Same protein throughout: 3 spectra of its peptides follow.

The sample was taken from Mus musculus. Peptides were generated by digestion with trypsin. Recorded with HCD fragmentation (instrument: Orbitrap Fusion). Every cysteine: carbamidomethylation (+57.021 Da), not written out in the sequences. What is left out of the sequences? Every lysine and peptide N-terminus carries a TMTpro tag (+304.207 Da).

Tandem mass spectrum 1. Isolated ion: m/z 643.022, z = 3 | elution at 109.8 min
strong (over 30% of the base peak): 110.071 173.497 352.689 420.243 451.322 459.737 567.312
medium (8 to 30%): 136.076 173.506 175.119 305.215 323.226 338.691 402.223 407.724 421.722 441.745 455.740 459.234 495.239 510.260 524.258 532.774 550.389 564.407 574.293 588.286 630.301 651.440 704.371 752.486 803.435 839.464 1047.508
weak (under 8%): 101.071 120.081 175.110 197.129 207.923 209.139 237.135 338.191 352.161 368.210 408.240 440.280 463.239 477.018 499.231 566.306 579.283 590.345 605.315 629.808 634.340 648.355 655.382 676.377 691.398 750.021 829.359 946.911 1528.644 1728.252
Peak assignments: 451.32: y1+ +K; 550.39: y2+ +V; 651.44: y3+ +T; 752.49: y4+ +T; 420.24: b1+ +D; 567.31: b2+ +F; 704.37: b3+ +H; 352.69: b3++; 803.44: b4+ +V; 402.22: b4++; 459.74: b5++ +D; 1047.51: b6+ +E; 524.26: b6++; 588.29: b7++ +Q; 579.28: b7-H2O++; 629.81: b8-H2O++; 630.30: b8-NH3++; 676.38: a3+; 209.14: internal HV-CO; 237.14: internal HV; 352.16: internal HVD; 499.23: internal FHVD; 101.07: Q immonium; 110.07: H immonium; 120.08: F immonium; 305.22: whole tag
Proposed sequence: DFHVDEQTTVK
ID confidence: 99%

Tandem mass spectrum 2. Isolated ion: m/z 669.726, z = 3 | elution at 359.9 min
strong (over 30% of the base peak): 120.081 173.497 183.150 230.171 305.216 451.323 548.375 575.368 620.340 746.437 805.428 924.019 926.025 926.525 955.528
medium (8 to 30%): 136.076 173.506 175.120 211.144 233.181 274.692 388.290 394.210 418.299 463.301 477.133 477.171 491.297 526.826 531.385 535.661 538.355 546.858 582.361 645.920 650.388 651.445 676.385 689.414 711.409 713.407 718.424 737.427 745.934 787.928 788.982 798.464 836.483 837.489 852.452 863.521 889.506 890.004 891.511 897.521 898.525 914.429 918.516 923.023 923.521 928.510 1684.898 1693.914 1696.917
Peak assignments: 451.32: y1+ +K; 582.36: y2+ +M; 711.41: y3+ +E; 955.53: y5+ +PF; 491.30: b1+ +W; 620.34: b2+ +E; 526.83: b3++ +K; 713.41: b6++ +PFE; 463.30: a1+; 120.08: F immonium; 305.22: whole tag
Proposed sequence: WEKPFEMK
ID confidence: 99%

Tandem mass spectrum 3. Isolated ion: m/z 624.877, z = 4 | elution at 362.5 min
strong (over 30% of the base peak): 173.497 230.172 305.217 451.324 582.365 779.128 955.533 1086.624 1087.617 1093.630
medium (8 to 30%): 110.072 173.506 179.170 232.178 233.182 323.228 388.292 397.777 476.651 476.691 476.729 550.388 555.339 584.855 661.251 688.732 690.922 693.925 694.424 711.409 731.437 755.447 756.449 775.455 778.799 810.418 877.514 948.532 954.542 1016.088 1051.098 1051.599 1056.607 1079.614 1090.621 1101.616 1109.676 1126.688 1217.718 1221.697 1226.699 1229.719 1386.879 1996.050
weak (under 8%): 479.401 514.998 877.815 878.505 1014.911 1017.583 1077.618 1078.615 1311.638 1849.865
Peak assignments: 451.32: y1+ +K; 582.37: y2+ +M; 711.41: y3+ +E; 955.53: y5+ +PF; 694.42: y6++ +K; 397.78: b2++ +GK; 1109.68: b4+ +WE; 555.34: b4++; 305.22: whole tag
Proposed sequence: GKWEKPFEMK
ID confidence: 99%

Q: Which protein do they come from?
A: Alpha-1-antiproteinase (SERPINA1, P34955, Bos taurus).

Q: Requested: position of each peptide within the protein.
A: GKWEKPFEMK (214-223), WEKPFEMK (216-223), DFHVDEQTTVK (229-239).

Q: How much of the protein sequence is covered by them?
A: Coverage by residue: 21 of 416 (5%).